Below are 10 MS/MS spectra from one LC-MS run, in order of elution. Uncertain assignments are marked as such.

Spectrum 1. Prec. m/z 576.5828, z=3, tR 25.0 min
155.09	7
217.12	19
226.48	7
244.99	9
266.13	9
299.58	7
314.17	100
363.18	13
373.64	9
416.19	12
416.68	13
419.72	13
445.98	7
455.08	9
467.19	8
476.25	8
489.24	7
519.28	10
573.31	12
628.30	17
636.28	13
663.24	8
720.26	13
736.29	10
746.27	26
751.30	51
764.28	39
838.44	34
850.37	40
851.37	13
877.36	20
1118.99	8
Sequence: C[Carbamidomethyl]RC[Carbamidomethyl]EGTIVDC[Carbamidomethyl]SNQK isolated at M+1
Match confidence: 90%
Assigned peaks: b6-18^2 373.64 | y7-18^2 416.68 | y4 476.25 | y5 636.28 | b5 663.24 | a6 736.29 | b6-18 746.27 | y6 751.30 | b6 764.28 | y7 850.37 | b7 877.36

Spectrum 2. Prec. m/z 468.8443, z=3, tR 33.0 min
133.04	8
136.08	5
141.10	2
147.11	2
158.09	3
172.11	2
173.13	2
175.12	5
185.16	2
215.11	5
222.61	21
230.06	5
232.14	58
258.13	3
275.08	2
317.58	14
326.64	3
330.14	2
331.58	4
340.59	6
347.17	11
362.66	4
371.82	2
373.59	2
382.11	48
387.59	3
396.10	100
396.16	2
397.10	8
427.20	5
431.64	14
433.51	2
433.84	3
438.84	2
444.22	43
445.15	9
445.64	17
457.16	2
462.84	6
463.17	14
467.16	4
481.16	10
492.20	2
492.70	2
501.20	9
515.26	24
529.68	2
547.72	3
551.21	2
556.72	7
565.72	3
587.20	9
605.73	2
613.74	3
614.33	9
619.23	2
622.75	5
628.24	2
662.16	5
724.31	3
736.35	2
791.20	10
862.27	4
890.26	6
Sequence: C[Carbamidomethyl]NEGYEVAPDGR plus a calcium ion in place of two protons (+37.947 Da), site not determined
Match confidence: 90%
Assigned peaks: a1 133.04 | Y immonium 136.08 | y1-17 158.09 | y1 175.12 | y2-17 215.11 | y4^2 222.61 | y2 232.14 | y5^2 258.13 | b2 275.08 | y3-17 330.14 | y3 347.17 | y4-17 427.20 | y4 444.22 | p-18^3 462.84 | p-17^3 463.17 | y5 515.26 | y10-18^2 556.72 | y10^2 565.72 | y11-18^2 613.74 | y6 614.33 | y11^2 622.75 | b5 662.16 | b6 791.20 | a7 862.27 | b7 890.26

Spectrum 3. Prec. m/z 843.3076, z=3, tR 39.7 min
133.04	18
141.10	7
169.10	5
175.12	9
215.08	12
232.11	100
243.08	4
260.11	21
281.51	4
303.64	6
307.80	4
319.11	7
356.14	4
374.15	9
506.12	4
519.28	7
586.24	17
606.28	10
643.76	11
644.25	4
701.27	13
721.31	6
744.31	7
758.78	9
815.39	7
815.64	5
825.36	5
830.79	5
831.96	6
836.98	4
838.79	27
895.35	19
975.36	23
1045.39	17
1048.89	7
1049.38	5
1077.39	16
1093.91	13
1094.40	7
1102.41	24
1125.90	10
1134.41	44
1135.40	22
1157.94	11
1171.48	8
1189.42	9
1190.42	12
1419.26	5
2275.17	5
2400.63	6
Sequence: C[Carbamidomethyl]VNGM[Oxidation]C[Carbamidomethyl]IC[Carbamidomethyl]DDDYTGEDC[Carbamidomethyl]RDR isolated at M+1
Match confidence: 99%
Assigned peaks: a1 133.04 | y1 175.12 | a2 232.11 | b2 260.11 | y4^2 303.64 | NGM[Oxidation] internal 319.11 | b3-18 356.14 | b3 374.15 | C[Carbamidomethyl]DDD internal 506.12 | y9^2 586.24 | y4 606.28 | y10^2 643.76 | y11^2 701.27 | y5 721.31 | y12^2 758.78 | p-18^3 836.98 | y13^2 838.79 | y14^2 895.35 | y15^2 975.36 | y17-64^2 1045.39 | y17^2 1077.39 | y18-64^2 1102.41 | y18-17^2 1125.90 | y18^2 1134.41 | y9 1171.48

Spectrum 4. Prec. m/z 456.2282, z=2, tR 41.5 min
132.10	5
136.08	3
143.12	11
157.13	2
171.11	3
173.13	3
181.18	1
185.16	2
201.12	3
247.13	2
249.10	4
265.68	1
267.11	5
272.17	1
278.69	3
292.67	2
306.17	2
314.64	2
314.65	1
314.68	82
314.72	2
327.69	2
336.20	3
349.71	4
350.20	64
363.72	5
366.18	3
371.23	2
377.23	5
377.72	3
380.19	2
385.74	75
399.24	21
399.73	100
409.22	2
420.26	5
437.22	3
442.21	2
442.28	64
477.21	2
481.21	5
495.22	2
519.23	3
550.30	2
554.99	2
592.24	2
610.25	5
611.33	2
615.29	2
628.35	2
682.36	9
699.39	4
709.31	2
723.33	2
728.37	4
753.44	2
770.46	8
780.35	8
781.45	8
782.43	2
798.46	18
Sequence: AVEHLDDL
Match confidence: 60%
Assigned peaks: y1 132.10 | a2 143.12 | b2 171.11 | y2 247.13 | a4 409.22 | b4 437.22 | b5 550.30 | y6-18 723.33 | b7 780.35

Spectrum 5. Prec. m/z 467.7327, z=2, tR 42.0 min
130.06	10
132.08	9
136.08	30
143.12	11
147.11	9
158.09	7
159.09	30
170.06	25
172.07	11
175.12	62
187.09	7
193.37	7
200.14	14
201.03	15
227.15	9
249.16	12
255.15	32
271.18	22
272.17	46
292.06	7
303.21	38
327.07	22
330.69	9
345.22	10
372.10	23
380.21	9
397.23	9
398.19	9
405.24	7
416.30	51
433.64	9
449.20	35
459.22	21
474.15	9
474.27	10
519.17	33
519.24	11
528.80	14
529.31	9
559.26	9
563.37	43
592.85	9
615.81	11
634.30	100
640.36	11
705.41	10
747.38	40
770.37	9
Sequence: C[Pyro-carbamidomethyl]GGNFLKR
Match confidence: 70%
Assigned peaks: y1-17 158.09 | y1 175.12 | b2 201.03 | y2 303.21 | y5-17^2 330.69 | b4 372.10 | y3 416.30 | p-17^2 459.22 | b5 519.17 | y4 563.37

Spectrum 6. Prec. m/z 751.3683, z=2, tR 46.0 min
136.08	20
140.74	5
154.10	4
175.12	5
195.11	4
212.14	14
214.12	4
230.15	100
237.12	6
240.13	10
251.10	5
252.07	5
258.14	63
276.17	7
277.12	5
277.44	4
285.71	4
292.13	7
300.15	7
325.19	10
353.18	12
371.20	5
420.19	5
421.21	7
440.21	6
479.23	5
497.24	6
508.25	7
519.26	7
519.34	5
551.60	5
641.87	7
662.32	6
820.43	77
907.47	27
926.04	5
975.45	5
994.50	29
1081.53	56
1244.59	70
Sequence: [Carbamidomethyl]-SLYSSSPGGAYVTR
Match confidence: 65%
Assigned peaks: Y immonium 136.08 | y1 175.12 | a2 230.15 | b2-18 240.13 | YS internal 251.10 | b2 258.14 | y2 276.17 | GAY internal 292.13 | b3 421.21 | b4 508.25 | y8 820.43 | y9 907.47 | y10 994.50 | y11 1081.53 | y12 1244.59

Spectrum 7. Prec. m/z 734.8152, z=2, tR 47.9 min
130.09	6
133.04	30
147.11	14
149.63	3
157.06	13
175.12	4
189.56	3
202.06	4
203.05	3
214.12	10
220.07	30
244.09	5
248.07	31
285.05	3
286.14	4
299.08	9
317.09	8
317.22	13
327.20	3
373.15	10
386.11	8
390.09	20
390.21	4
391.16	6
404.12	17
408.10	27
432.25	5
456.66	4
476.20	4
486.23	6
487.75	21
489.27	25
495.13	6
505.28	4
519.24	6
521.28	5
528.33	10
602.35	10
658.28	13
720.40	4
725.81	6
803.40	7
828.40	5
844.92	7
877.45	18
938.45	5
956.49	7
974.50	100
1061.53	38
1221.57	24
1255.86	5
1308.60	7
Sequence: C[Carbamidomethyl]SC[Carbamidomethyl]SPGW[Dioxidation]IGDGIK
Match confidence: 90%
Assigned peaks: y1-17 130.09 | a1 133.04 | y1 147.11 | a2 220.07 | b2 248.07 | IGD internal 286.14 | y3 317.22 | PGW[Dioxidation] internal 373.15 | b3-18 390.09 | b3 408.10 | y4 432.25 | PGW[Dioxidation]I internal 486.23 | y9^2 487.75 | y5 489.27 | b4 495.13 | y6 602.35 | PGW[Dioxidation]IGD internal 658.28 | p-18^2 725.81 | y7-17 803.40 | y8 877.45 | y9-18 956.49 | y9 974.50 | y10 1061.53 | y11 1221.57 | y12 1308.60

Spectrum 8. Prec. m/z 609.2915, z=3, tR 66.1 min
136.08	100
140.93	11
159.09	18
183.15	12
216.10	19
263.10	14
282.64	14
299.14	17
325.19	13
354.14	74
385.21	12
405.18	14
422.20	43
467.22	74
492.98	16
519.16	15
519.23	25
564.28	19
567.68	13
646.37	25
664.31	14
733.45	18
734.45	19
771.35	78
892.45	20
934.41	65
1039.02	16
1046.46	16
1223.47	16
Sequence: TDHIPISQYYWW[Dioxidation]GK
Match confidence: 40%
Assigned peaks: Y immonium 136.08 | W immonium 159.09 | SQ internal 216.10 | b5^2 282.64 | b3 354.14 | y3-17 405.18 | y3 422.20 | b4 467.22 | b5 564.28 | y5 771.35 | b8 892.45 | y6 934.41

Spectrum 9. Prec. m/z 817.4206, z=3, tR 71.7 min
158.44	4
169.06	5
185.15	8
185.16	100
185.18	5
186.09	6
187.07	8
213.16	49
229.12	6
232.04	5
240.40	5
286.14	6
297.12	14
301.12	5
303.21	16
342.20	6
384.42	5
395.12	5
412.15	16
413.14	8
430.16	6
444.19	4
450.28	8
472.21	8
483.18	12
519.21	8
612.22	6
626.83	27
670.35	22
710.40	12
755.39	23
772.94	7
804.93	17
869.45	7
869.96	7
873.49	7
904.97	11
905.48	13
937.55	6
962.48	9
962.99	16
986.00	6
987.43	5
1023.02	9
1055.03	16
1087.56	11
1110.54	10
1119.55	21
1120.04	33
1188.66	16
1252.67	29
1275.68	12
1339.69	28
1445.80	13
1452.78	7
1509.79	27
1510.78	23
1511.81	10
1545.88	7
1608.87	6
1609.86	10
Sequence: IVEGQDAEVGLSPW[Dioxidation]QVM[Oxidation]LFRK
Match confidence: 85%
Assigned peaks: EG-18 internal 169.06 | a2 185.16 | GQ internal 186.09 | EG internal 187.07 | b2 213.16 | VE internal 229.12 | GQD internal 301.12 | y2 303.21 | b3 342.20 | EGQD internal 430.16 | PW[Dioxidation]Q internal 444.19 | y3 450.28 | y9^2 626.83 | y10^2 670.35 | y5 710.40 | y12^2 755.39 | y13-64^2 772.94 | y13^2 804.93 | y14^2 869.45 | y15^2 904.97 | y15^2 M+1 905.48 | y16^2 962.48 | y16^2 M+1 962.99 | y18-64^2 1023.02 | y18^2 1055.03 | y19-64^2 1087.56 | y19-18^2 1110.54 | y19^2 1119.55 | y19^2 M+1 1120.04 | y9-64 1188.66 | y9 1252.67 | y10-64 1275.68 | y10 1339.69 | y12-64 1445.80 | y11 1452.78 | y12 1509.79 | y13 1608.87 | y13 M+1 1609.86

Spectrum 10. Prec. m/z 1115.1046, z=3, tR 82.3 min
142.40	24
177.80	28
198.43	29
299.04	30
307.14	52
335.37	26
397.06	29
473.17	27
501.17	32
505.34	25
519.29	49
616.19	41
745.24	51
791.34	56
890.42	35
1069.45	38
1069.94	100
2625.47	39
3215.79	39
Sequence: C[Pyro-carbamidomethyl]EDIDEC[Carbamidomethyl]STIPGVC[Carbamidomethyl]DGGEC[Carbamidomethyl]TNTVSSYFC[Carbamidomethyl]K
Match confidence: 35%
Assigned peaks: y2 307.14 | a4 473.17 | b4 501.17 | b5 616.19 | b6 745.24 | y6 791.34 | y7 890.42 | y19^2 1069.45

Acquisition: In terms of species, the sample is from Mus musculus. The proteins were cleaved with trypsin. Instrument used: Q Exactive. Fragmentation used: HCD.